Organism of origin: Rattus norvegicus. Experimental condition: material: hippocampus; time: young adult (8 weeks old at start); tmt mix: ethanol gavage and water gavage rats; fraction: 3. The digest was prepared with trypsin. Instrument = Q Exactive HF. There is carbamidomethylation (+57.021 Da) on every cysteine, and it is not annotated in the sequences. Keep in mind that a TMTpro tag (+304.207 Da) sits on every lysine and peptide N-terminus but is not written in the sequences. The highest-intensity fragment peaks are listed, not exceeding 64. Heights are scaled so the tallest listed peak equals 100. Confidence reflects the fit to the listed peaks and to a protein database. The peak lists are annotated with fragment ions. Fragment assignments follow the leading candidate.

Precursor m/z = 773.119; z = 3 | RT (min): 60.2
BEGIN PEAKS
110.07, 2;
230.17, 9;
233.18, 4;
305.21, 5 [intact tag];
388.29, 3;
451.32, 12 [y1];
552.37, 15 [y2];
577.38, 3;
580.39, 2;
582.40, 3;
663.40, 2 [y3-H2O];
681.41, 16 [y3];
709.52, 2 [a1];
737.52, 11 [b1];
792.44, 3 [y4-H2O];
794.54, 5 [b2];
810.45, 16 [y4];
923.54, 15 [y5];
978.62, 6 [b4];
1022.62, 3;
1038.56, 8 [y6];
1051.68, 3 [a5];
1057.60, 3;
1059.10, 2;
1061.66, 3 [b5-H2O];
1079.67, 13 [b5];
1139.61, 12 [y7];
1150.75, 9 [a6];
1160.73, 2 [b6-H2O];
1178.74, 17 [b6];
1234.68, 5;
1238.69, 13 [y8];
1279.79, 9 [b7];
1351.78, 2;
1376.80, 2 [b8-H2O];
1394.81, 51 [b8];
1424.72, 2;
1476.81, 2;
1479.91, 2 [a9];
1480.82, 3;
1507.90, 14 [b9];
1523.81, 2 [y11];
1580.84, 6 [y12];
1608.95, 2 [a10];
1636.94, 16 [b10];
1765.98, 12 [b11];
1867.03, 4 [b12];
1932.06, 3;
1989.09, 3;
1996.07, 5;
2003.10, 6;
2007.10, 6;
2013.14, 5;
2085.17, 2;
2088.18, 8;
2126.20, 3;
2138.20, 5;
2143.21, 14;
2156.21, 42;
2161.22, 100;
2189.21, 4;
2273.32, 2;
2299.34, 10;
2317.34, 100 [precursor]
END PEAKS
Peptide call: KGPSTVTDLEETK, confident
Chemical formula: C83[13C]21H176N18[15N]6O33
Theoretical neutral mass: 2316.3358 Da
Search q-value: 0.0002
Protein match: AP-2 complex subunit alpha-2 (Ap2a2, P18484)
Residues: 619-631
Observed mass: 2316.335 Da
Order not fixed by the main ion series: P3-S4